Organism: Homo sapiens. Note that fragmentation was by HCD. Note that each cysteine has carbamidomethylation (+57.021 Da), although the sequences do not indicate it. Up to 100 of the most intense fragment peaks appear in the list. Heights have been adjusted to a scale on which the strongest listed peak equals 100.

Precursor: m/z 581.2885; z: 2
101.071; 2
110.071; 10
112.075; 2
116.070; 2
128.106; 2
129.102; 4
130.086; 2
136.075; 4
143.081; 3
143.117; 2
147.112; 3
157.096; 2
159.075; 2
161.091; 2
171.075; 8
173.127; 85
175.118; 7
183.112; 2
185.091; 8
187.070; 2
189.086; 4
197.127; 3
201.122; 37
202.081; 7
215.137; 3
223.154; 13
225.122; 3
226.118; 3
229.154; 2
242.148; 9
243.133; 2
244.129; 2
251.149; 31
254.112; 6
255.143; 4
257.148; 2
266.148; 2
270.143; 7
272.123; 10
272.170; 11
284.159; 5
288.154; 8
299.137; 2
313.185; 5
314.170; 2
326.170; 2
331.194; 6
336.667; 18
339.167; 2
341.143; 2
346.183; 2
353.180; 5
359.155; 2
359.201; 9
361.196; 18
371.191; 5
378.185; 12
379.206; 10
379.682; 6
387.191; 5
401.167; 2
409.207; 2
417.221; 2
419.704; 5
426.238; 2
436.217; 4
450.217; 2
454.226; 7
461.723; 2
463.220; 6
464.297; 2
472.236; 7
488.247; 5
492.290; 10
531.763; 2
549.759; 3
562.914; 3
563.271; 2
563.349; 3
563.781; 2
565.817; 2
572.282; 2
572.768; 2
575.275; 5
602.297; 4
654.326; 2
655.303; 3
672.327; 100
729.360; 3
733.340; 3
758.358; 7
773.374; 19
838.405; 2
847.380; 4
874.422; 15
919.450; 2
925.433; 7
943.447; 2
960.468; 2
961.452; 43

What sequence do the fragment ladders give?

A precursor at m/z 581.2885 with charge 2+ means a neutral mass of 1160.562 Da.

Reading from the C-terminal end, the y series starts at water plus a proton (19.018):
y1 175.118: +156.100 = R
y2 272.170: +97.052 = P
y3 359.201: +87.031 = S
y4 488.247: +129.046 = E
y5 575.275: +87.028 = S
y6 672.327: +97.052 = P
y7 773.374: +101.047 = T
y8 874.422: +101.048 = T
y9 961.452: +87.030 = S
Last y ion to whole peptide (MH+): 200.12 = a gap, perhaps L/I + S, or T + V

From a start of one proton (1.007), the b ions read from the N-terminal end:
b2 201.122: +200.115 = a gap, perhaps L/I + S, or T + V
b3 288.154: +87.032 = S

What the steps support is [gap 200.115]STTPSESPR; they leave the rest open.

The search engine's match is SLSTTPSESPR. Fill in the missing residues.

Gap 200.115 -> SL (200.116)
The peptide's calculated mass is 1160.567 Da.

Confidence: confident
Ion assignments: 157.096 internal PS-CO; 161.091 internal ST-CO; 171.075 internal ST-H2O; 173.127 a2; 175.118 y1; 183.112 b2-H2O; 185.091 internal PS; 189.086 internal ST; 201.122 b2; 255.143 y2-NH3; 270.143 b3-H2O; 272.170 y2; 288.154 b3; 336.667 y6(2+); 359.201 y3; 371.191 b4-H2O; 378.185 y7-H2O(2+); 387.191 y7(2+); 401.167 internal PSES; 472.236 b5-H2O; 488.247 y4; 572.282 p-H2O(2+); 575.275 y5; 655.303 y6-NH3; 672.327 y6; 773.374 y7; 874.422 y8; 943.447 y9-H2O; 961.452 y9